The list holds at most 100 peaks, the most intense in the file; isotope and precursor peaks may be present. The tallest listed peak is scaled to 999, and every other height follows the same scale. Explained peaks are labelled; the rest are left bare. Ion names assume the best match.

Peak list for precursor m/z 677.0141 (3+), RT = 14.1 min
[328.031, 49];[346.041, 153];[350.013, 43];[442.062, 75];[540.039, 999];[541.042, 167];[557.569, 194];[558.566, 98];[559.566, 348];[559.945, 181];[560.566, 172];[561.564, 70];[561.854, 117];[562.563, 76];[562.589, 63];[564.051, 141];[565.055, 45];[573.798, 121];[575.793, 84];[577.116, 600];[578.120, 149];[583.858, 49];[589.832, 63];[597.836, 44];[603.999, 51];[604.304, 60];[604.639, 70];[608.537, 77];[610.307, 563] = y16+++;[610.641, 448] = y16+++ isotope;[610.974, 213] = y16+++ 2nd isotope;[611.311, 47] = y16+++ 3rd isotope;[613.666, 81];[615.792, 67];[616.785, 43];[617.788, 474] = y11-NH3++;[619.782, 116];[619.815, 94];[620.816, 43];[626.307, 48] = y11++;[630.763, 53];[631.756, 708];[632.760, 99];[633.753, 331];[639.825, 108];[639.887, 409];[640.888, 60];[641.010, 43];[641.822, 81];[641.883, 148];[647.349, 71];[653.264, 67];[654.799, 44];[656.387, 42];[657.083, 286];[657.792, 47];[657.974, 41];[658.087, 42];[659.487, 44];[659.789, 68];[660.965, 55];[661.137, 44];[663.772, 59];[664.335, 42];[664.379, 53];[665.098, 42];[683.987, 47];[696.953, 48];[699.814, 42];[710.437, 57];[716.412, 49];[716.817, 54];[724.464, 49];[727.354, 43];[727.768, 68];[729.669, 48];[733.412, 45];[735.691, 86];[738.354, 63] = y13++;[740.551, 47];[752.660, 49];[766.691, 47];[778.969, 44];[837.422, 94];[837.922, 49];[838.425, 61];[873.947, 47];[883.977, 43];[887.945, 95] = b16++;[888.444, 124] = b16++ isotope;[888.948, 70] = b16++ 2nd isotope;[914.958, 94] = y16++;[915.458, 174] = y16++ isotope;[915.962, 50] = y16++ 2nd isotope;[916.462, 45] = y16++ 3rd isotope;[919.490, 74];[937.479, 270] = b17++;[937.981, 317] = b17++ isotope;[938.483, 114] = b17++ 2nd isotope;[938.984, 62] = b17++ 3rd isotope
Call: SLPQKSHGRTQDENPVVH, 90%
Calculated mass: 2028.0137 Da
Cleavages seen: 5 of 17
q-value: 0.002
Protein: Myelin basic protein (MBP, P02686)
Taxon: Homo sapiens

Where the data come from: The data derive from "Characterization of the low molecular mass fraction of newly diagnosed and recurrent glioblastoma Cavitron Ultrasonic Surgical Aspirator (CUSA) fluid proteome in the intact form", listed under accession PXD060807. organism=Homo sapiens. Pilot peptidomic study of the low molecular mass (<10 kDa) fraction of ultrasonic surgical aspirator (CUSA) fluid from newly diagnosed and recurrent glioblastoma. Fluid was pooled by tumor state and collection zone: tumor core, the 5-ALA fluorescent periphery and the non-fluorescent periphery. Each of the six pools was analysed intact by LC-MS in technical triplicate. Sample conditions: material: CUSA fluid from 5-ALA positive periphery; clinical group: newly diagnosed glioblastoma; extract: <10 kDa filtrate, intact peptides (FASP); pooling: pooled across patients. These are peptides measured without any protease digest. The measurements were made on LTQ Orbitrap Elite.